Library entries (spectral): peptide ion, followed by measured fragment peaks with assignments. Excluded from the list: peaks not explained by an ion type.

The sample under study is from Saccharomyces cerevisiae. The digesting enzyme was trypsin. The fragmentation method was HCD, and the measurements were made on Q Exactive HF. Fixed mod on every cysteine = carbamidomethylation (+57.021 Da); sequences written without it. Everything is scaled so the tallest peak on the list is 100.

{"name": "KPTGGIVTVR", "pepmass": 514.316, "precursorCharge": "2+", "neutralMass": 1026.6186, "mz_array": [72.081, 74.061, 84.081, 86.097, 101.108, 112.087, 158.092, 171.113, 175.119, 199.108, 201.124, 208.144, 209.128, 226.155, 257.159, 274.187, 313.150, 327.202, 329.183, 358.209, 375.234, 426.235, 450.267, 457.278, 474.303, 505.314, 505.803, 525.301, 587.387, 644.414, 701.431, 784.471, 802.477, 881.526, 882.503, 899.531], "intensity_array": [3, 2, 100, 4, 6, 2, 3, 9, 17, 6, 2, 3, 10, 13, 2, 2, 4, 2, 2, 2, 4, 4, 4, 1, 6, 1, 1, 2, 1, 5, 28, 5, 36, 2, 2, 42], "ion": ["immonium V", "immonium T", "immonium K-NH3", "immonium L/I", "a1", "immonium R-NH3", "y1-NH3", "int. GI", "y1", "int. PT", "int. VT", "b2-H2O", "b2-NH3", "b2", "y2-NH3", "y2", "int. PTGG", "b3", "int. TGGI", "y3-NH3", "y3", "int. PTGGI", "y9 2+", "y4-NH3", "y4", "precursor-H2O 2+", "precursor-NH3 2+", "int. PTGGIV", "y5", "y6", "y7", "y8-H2O", "y8", "y9-H2O", "y9-NH3", "y9"]}
Match confidence: firm

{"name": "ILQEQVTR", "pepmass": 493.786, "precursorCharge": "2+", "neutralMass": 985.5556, "mz_array": [72.082, 74.061, 84.045, 86.097, 101.071, 102.055, 112.087, 158.093, 173.129, 175.119, 183.113, 199.181, 201.124, 227.177, 230.114, 240.099, 242.150, 258.109, 259.140, 276.168, 368.159, 371.696, 375.236, 386.168, 486.269, 503.295, 632.338, 742.384, 743.373, 760.397, 873.485], "intensity_array": [10, 5, 13, 100, 17, 4, 4, 4, 8, 20, 2, 20, 10, 3, 2, 4, 3, 5, 4, 9, 2, 6, 4, 2, 3, 8, 13, 3, 7, 20, 7], "ion": ["immonium V", "immonium T", "immonium E-H2O", "immonium L/I", "immonium Q", "immonium E", "immonium R-NH3", "y1-NH3", "int. VT-CO", "y1", "int. VT-H2O", "a2", "int. VT", "b2", "int. QE-CO", "int. QE-H2O", "int. LQ", "int. QE", "y2-NH3", "y2", "int. QEQ-H2O", "y6-H2O 2+", "y3", "int. QEQ", "y4-NH3", "y4", "y5", "y6-H2O", "y6-NH3", "y6", "y7"]}
Match confidence: firm